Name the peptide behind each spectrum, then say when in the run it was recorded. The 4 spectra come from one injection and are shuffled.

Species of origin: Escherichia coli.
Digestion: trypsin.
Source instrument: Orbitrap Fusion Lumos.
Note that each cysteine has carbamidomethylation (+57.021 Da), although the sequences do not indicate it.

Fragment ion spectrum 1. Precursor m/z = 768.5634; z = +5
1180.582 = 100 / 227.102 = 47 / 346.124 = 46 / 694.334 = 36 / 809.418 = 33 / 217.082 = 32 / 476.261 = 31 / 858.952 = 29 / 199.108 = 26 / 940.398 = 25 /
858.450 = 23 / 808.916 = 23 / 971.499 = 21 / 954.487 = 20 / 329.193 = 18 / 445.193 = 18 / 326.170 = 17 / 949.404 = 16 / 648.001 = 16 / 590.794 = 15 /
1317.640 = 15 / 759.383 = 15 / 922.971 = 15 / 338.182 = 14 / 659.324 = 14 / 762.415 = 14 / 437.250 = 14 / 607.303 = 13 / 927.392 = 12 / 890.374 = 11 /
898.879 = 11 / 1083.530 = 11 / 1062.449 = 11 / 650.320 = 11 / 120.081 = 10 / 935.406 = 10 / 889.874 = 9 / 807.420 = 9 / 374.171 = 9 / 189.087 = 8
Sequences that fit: {"TDEVLCLNHHICCSGTPEVVSLHPEFISMFGPR": "99%"}
Annotation:
- 329.193: y3
- 476.261: y4
- 607.303: y5
- 694.334: y6
- 807.420: y7
- 954.487: y8
- 1083.530: y9
- 1180.582: y10
- 590.794: y10^2
- 1317.640: y11
- 659.324: y11^2
- 759.383: y13^2
- 808.916: y14^2
- 858.450: y15^2
- 922.971: y16^2
- 971.499: y17^2
- 648.001: y17^3
- 217.082: b2
- 346.124: b3
- 445.193: b4
- 898.879: b15^2
- 949.404: b16^2
- 1062.449: b18^2
- 650.320: y11-18^2
- 889.874: b15-18^2
- 890.374: b15-17^2
- 940.398: b16-18^2
- 189.087: a2
- 199.108: internal TP
- 227.102: internal PE
- 326.170: internal PEV
- 338.182: internal SLH
- 374.171: internal PEF
- 437.250: internal VSLH
- 120.081: imm(F)
- 809.418: y14^2 M+1
- 858.952: y15^2 M+1
Retention time: 50.5 min

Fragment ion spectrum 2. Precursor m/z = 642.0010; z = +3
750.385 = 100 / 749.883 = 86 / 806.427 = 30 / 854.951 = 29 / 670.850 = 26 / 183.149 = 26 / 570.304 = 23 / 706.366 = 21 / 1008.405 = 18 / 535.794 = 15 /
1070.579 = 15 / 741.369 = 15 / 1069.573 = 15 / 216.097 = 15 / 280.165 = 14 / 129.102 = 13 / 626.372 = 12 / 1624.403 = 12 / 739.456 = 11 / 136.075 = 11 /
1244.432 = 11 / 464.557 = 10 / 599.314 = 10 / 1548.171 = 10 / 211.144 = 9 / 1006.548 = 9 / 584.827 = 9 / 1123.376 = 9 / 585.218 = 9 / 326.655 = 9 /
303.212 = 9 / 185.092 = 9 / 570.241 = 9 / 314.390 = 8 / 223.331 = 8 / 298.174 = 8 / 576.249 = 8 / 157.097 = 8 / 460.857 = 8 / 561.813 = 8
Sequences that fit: {"GASPLSAGDVTNDLSHVRK": "99%"}
Annotation:
- 303.212: y2
- 626.372: y5
- 739.456: y6
- 1069.573: y9
- 584.827: y10^2
- 670.850: y12^2
- 706.366: y13^2
- 749.883: y14^2
- 806.427: y15^2
- 854.951: y16^2
- 570.304: y16^3
- 599.314: y17^3
- 216.097: b3
- 129.102: y1-18
- 741.369: y14-17^2
- 157.097: internal SP-28
- 183.149: internal PL-28
- 185.092: internal SP
- 211.144: internal PL
- 280.165: internal SPL-18
- 298.174: internal SPL
- 750.385: y14^2 M+1
- 1070.579: y9 M+1
Retention time: 21.4 min

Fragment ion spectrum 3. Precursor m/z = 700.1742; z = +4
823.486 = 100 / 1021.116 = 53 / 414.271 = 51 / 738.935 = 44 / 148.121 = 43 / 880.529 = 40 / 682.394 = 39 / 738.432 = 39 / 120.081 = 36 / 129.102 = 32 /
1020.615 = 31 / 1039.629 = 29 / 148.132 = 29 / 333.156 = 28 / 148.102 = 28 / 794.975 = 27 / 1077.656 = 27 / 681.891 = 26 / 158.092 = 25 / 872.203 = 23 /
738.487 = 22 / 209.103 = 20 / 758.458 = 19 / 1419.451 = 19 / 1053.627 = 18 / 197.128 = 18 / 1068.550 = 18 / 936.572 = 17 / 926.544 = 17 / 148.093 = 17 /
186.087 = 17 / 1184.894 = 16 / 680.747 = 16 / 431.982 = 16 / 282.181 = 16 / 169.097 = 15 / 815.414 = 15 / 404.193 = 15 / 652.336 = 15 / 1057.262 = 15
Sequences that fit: {"NAFALKIPALLGILATHSLDKPVPGLK": "99%"}
Annotation:
- 414.271: y4
- 738.487: y7
- 1053.627: y10
- 681.891: y13^2
- 738.432: y14^2
- 794.975: y15^2
- 823.486: y16^2
- 936.572: y18^2
- 1020.615: y20^2
- 680.747: y20^3
- 186.087: b2
- 333.156: b3
- 404.193: b4
- 758.458: b7
- 926.544: b9
- 1039.629: b10
- 129.102: y1-18
- 158.092: a2
- 169.097: internal PA
- 197.128: internal PV
- 282.181: internal IPA
- 120.081: imm(F)
- 682.394: y13^2 M+1
- 738.935: y14^2 M+1
- 1021.116: y20^2 M+1
Retention time: 62.9 min

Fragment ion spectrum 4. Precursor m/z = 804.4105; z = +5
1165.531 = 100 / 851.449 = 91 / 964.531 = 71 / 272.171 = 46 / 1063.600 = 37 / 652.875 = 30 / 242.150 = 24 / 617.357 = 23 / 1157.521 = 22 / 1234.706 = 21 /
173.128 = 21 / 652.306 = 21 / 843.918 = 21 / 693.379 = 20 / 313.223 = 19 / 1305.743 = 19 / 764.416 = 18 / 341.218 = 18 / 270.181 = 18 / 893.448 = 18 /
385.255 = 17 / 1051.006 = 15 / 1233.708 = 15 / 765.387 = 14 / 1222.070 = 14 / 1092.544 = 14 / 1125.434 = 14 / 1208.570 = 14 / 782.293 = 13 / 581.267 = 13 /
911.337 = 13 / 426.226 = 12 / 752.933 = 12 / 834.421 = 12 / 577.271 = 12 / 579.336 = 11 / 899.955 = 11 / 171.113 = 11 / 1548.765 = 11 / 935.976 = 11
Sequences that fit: {"GGTDLHALQQALDVEHLADDDDIATVAGLVISANGHIPR": "99%"}
Annotation:
- 272.171: y2
- 385.255: y3
- 579.336: y5
- 693.379: y6
- 764.416: y7
- 851.449: y8
- 426.226: y8^2
- 964.531: y9
- 1063.600: y10
- 1233.708: y12
- 617.357: y12^2
- 652.875: y13^2
- 752.933: y15^2
- 581.267: b6
- 652.306: b7
- 765.387: b8
- 893.448: b9
- 1092.544: b11
- 1548.765: b15
- 899.955: b17^2
- 1165.531: b22^2
- 1222.070: b23^2
- 834.421: y8-17
- 171.113: internal VA
- 242.150: internal LQ
- 270.181: internal GLV
- 341.218: internal VAGL
- 1234.706: y12 M+1
Retention time: 73.5 min